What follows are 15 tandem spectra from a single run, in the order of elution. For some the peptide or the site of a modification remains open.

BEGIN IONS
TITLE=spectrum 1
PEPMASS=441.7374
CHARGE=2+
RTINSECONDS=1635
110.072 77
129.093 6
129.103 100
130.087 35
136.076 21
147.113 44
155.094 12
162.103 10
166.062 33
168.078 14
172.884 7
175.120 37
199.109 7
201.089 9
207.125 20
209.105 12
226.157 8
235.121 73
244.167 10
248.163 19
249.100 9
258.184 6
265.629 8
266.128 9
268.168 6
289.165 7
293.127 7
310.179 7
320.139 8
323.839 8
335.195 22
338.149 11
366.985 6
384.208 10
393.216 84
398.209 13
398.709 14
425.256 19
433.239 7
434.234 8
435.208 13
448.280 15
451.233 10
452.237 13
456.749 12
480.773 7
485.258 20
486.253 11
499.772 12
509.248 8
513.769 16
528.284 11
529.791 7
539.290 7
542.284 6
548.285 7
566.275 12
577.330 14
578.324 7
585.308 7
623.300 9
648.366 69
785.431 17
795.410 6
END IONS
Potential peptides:
1. PHAEISTK (secure)
Fragment assignments: 147.113 [y1] | 248.163 [y2] | 335.195 [y3] | 448.280 [y4] | 577.330 [y5] | 289.165 [y5^2] | 648.366 [y6] | 785.431 [y7] | 393.216 [y7^2] | 235.121 [b2] | 435.208 [b4] | 548.285 [b5] | 129.103 [y1-18] | 130.087 [y1-17] | 384.208 [y7-18^2] | 207.125 [a2] | 201.089 [int. AE] | 209.105 [int. HA] | 320.139 [int. HAE-18] | 338.149 [int. HAE] | 451.233 [int. HAEI] | 110.072 [imm(H)]

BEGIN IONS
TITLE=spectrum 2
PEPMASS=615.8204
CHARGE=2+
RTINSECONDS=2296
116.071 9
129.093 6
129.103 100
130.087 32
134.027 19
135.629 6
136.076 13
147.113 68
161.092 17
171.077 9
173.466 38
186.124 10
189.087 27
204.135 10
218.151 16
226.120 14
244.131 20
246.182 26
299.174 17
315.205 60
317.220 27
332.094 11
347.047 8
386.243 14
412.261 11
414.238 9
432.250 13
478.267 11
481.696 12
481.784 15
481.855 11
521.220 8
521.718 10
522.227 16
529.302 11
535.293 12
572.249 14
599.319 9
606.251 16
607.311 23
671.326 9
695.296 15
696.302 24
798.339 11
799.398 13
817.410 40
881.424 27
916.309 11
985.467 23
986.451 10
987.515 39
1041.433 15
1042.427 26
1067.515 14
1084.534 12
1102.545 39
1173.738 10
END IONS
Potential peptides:
1. KDAVEQQGEVK (secure)
Fragment assignments: 147.113 [y1] | 246.182 [y2] | 432.250 [y4] | 817.410 [y7] | 987.515 [y9] | 1102.545 [y10] | 244.131 [b2] | 414.238 [b4] | 799.398 [b7] | 985.467 [b9] | 1084.534 [b10] | 129.103 [y1-18] | 130.087 [y1-17] | 226.120 [b2-18] | 1067.515 [b10-17] | 386.243 [a4] | 607.311 [p-17^2]

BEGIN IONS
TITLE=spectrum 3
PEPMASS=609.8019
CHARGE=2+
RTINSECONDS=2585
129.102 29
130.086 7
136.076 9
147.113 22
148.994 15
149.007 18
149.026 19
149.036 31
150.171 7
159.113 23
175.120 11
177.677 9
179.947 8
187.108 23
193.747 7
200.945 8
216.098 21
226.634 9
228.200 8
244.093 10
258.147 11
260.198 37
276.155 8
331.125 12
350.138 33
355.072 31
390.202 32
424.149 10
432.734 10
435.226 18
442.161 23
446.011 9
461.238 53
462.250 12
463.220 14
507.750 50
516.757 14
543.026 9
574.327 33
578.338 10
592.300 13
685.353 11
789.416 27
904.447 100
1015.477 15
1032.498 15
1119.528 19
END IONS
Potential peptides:
1. VSQN(deam)SQLANEK (secure)
Fragment assignments: 147.113 [y1] | 276.155 [y2] | 390.202 [y3] | 461.238 [y4] | 574.327 [y5] | 789.416 [y7] | 904.447 [y8] | 1032.498 [y9] | 516.757 [y9^2] | 1119.528 [y10] | 187.108 [b2] | 129.102 [y1-18] | 130.086 [y1-17] | 258.147 [y2-18] | 685.353 [y6-17] | 1015.477 [y9-17] | 507.750 [y9-18^2] | 159.113 [a2] | 216.098 [int. SQ] | 244.093 [int. QN(deam)] | 331.125 [int. SQN(deam)]

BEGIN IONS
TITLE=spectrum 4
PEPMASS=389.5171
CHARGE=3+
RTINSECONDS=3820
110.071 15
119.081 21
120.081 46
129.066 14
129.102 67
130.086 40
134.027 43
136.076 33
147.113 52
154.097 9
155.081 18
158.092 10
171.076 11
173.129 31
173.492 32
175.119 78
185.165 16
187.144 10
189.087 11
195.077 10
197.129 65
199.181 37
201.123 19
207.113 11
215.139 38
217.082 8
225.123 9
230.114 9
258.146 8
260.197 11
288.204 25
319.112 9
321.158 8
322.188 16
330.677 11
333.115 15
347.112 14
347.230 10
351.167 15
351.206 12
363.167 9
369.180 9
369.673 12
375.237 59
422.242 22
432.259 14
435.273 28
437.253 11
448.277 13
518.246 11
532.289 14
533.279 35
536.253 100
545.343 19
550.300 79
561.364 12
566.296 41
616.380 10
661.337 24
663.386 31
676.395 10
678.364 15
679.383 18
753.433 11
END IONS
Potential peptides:
1. QAPDNEITIK with a calcium ion in place of two protons (+37.947 Da); the site is not settled (outside chance)
Fragment assignments: 147.113 [y1] | 260.197 [y2] | 129.102 [y1-18] | 130.086 [y1-17]

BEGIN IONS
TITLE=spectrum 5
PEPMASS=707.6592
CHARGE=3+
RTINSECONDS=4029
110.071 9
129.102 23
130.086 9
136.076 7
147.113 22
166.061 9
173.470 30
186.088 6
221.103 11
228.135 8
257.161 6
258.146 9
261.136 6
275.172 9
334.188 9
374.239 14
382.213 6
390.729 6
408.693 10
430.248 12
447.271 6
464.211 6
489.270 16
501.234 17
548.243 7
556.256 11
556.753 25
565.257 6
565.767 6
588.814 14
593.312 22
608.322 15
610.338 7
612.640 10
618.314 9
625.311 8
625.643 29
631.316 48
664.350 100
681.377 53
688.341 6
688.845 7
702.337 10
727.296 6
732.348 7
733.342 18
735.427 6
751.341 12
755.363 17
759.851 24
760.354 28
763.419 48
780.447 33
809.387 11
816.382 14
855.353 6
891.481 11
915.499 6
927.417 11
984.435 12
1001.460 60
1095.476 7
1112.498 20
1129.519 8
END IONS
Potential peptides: not identified

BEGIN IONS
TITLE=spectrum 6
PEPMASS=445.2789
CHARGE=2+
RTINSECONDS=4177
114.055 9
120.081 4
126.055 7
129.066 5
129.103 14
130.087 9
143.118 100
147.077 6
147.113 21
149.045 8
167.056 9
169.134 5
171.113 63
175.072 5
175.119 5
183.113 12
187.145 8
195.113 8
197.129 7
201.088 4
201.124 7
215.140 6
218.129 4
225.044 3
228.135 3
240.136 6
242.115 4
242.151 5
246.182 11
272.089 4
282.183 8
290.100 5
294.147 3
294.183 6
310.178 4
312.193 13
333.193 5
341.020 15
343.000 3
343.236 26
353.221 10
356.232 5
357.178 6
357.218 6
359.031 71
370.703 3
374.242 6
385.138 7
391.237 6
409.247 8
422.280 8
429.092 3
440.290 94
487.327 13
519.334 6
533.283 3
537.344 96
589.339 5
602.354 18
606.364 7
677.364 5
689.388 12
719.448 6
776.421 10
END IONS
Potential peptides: no confident match

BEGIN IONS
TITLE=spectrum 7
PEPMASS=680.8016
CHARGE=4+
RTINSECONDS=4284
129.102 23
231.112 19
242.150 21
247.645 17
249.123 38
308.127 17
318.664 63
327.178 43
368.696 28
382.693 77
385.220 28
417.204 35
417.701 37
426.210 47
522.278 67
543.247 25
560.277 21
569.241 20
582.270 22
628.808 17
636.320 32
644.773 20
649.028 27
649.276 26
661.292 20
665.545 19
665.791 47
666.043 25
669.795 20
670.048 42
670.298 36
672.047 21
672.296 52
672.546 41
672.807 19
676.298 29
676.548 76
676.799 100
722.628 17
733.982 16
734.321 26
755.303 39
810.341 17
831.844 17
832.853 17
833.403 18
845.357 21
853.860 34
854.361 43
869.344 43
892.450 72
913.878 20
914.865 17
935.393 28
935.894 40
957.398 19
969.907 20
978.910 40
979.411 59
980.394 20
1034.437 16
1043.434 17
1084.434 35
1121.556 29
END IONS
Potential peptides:
1. RVEHNQSYSQAGITETEWTSGSSK with a calcium ion in place of two protons (+37.947 Da) (unlocalised) (uncertain)
Fragment assignments: 810.341 [y15^2] | 853.860 [y16^2] | 935.393 [y17^2] | 978.910 [y18^2] | 385.220 [b3] | 522.278 [b4] | 636.320 [b5] | 318.664 [b5^2] | 382.693 [b6^2] | 426.210 [b7^2] | 129.102 [y1-18] | 969.907 [y18-18^2] | 833.403 [b7-18] | 417.204 [b7-18^2] | 676.298 [p-18^4] | 676.548 [p-17^4] | 242.150 [int. AGI] | 676.799 [p-17^4 iso1] | 854.361 [y16^2 iso1] | 935.894 [y17^2 iso1] | 979.411 [y18^2 iso1]

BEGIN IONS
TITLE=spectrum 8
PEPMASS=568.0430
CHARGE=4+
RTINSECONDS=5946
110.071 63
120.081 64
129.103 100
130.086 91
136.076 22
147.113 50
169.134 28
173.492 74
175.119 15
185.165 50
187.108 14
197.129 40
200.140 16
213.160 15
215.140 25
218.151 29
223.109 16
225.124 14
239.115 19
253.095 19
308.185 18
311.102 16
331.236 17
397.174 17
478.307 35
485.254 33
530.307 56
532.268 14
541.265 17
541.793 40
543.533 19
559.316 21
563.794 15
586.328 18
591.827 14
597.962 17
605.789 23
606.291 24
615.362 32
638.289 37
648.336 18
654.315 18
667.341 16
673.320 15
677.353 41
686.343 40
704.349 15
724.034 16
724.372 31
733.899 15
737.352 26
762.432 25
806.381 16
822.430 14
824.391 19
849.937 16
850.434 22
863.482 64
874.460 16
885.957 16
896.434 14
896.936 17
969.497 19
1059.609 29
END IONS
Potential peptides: unknown

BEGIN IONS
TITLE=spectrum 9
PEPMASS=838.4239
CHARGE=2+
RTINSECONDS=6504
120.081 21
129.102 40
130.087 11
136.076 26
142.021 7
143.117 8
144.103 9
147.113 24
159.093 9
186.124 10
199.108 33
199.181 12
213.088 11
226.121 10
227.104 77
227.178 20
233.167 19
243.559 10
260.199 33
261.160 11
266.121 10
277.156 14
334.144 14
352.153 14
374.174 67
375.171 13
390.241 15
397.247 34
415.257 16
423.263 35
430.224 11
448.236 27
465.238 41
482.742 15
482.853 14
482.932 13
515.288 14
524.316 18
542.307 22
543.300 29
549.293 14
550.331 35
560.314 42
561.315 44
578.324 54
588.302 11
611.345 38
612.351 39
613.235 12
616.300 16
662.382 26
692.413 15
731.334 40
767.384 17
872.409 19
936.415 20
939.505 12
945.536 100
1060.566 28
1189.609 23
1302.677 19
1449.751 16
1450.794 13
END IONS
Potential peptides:
1. PEFLEDPSVLTK(cm)DK (favoured)
Fragment assignments: 147.113 [y1] | 448.236 [y3] | 549.293 [y4] | 662.382 [y5] | 945.536 [y8] | 1060.566 [y9] | 1189.609 [y10] | 1302.677 [y11] | 1449.751 [y12] | 227.104 [b2] | 374.174 [b3] | 616.300 [b5] | 731.334 [b6] | 129.102 [y1-18] | 130.087 [y1-17] | 430.224 [y3-18] | 199.108 [a2] | 397.247 [int. PSVL] | 120.081 [imm(F)]

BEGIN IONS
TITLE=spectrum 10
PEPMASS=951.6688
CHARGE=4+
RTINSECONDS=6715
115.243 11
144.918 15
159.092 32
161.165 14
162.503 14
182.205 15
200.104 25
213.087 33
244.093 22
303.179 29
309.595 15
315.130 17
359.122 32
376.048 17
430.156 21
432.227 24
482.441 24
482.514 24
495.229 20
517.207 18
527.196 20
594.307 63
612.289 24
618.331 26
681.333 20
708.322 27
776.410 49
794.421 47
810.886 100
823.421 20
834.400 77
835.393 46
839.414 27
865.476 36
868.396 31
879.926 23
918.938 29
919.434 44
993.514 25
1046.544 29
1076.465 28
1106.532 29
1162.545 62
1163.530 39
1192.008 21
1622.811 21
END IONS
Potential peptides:
1. ASAGHAVSIAQDDAGADDWETDPDFVNDVSEK(cm)EQR (uncertain)
Fragment assignments: 303.179 [y2] | 432.227 [y3] | 618.331 [y4] | 834.400 [y6] | 1162.545 [y9] | 810.886 [y13^2] | 868.396 [y14^2] | 918.938 [y15^2] | 1076.465 [y17^2] | 495.229 [b6] | 594.307 [b7] | 681.333 [b8] | 794.421 [b9] | 993.514 [b11] | 612.289 [b13^2] | 776.410 [b9-18] | 200.104 [int. AQ] | 213.087 [int. DP] | 244.093 [int. QD] | 315.130 [int. AQD] | 359.122 [int. QDD] | 430.156 [int. AQDD] | 159.092 [imm(W)] | 919.434 [y15^2 iso1]

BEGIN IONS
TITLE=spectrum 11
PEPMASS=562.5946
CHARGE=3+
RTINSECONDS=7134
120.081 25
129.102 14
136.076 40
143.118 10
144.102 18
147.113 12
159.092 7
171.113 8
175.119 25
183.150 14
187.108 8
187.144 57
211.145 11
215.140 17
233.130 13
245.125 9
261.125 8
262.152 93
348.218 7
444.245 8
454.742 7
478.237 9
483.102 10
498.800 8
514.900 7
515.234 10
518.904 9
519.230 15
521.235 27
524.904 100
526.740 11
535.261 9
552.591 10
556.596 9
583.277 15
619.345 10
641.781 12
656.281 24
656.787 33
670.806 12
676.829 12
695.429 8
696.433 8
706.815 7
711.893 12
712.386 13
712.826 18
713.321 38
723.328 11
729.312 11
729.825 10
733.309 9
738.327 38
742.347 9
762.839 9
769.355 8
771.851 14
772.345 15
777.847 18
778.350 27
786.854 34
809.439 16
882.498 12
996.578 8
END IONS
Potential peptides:
1. LPYLVELSPDGSDSR with a calcium ion in place of two protons (+37.947 Da) (unlocalised) (probable)
Fragment assignments: 175.119 [y1] | 262.152 [y2] | 521.235 [y5] | 733.309 [y7] | 656.787 [y12^2] | 738.327 [y13^2] | 786.854 [y14^2] | 524.904 [y14^3] | 211.145 [b2] | 245.125 [y2-17] | 729.312 [y13-18^2] | 777.847 [y14-18^2] | 183.150 [a2] | 556.596 [p-18^3] | 136.076 [imm(Y)] | 778.350 [y14-18^2 iso1]

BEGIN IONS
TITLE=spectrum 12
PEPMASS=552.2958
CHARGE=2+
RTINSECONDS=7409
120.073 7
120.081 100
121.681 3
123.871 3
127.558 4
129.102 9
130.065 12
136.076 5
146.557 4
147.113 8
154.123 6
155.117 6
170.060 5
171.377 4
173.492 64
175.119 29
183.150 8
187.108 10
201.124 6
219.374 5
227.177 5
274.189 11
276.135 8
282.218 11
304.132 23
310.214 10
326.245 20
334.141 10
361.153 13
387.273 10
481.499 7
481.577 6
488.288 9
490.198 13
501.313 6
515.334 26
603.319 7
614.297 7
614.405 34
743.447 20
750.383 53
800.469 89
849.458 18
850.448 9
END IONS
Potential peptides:
1. (fo)-GAFGEVQLVR (probable)
Fragment assignments: 175.119 [y1] | 274.189 [y2] | 387.273 [y3] | 515.334 [y4] | 614.405 [y5] | 743.447 [y6] | 800.469 [y7] | 304.132 [b3] | 361.153 [b4] | 490.198 [b5] | 276.135 [a3] | 334.141 [int. FGE] | 120.081 [imm(F)]

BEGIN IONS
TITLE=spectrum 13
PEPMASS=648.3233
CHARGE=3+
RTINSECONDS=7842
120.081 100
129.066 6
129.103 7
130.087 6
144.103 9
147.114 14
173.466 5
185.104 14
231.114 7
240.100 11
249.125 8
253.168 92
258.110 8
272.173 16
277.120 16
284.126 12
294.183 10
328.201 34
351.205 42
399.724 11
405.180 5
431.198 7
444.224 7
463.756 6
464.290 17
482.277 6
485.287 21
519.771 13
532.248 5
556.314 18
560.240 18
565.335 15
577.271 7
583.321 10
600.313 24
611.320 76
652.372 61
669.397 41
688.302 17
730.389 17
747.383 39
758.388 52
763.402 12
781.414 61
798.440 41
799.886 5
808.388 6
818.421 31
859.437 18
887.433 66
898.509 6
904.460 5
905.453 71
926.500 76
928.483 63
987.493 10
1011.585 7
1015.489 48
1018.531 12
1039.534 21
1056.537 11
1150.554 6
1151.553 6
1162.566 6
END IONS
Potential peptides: not identified

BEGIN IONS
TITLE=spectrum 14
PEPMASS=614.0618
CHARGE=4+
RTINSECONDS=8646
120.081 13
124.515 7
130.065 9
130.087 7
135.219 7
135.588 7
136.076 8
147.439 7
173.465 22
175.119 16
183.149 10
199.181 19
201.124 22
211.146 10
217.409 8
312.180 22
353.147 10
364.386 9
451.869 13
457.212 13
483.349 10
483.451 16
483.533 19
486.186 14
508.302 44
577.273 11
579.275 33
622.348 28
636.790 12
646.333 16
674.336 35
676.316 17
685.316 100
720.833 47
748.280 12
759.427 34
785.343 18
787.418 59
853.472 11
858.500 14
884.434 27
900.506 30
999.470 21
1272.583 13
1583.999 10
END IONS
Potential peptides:
1. PIYGGWLLLAPDGTDFDNPVHR (secure)
Fragment assignments: 175.119 [y1] | 312.180 [y2] | 508.302 [y4] | 622.348 [y5] | 884.434 [y7] | 999.470 [y8] | 579.275 [y10^2] | 1272.583 [y11] | 636.790 [y11^2] | 685.316 [y12^2] | 457.212 [y12^3] | 720.833 [y13^2] | 211.146 [b2] | 674.336 [b6] | 787.418 [b7] | 900.506 [b8] | 676.316 [y12-18^2] | 183.149 [a2] | 759.427 [a7] | 486.186 [int. PDGTD] | 120.081 [imm(F)] | 136.076 [imm(Y)]

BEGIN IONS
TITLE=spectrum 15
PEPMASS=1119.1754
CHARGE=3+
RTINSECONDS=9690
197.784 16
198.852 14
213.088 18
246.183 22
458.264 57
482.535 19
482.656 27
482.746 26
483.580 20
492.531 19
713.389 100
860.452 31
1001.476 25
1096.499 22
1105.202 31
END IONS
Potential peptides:
1. IGFPETTEEELEEIASENSDC(cm)IFPSAPDVK picked at isotope +1 (uncertain)
Fragment assignments: 246.183 [y2] | 458.264 [y4] | 713.389 [y7] | 860.452 [y8] | 213.088 [int. PD]

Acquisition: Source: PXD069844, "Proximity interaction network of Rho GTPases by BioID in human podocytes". Sample from Homo sapiens. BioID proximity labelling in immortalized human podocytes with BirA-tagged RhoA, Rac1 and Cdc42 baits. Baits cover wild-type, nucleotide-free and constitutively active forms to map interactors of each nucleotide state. Sample conditions: material: immortalized podocytes, streptavidin pulldown; treatment: BioID bait Rac1; genotype: wild type. The protease here was trypsin. The data come from Orbitrap Fusion.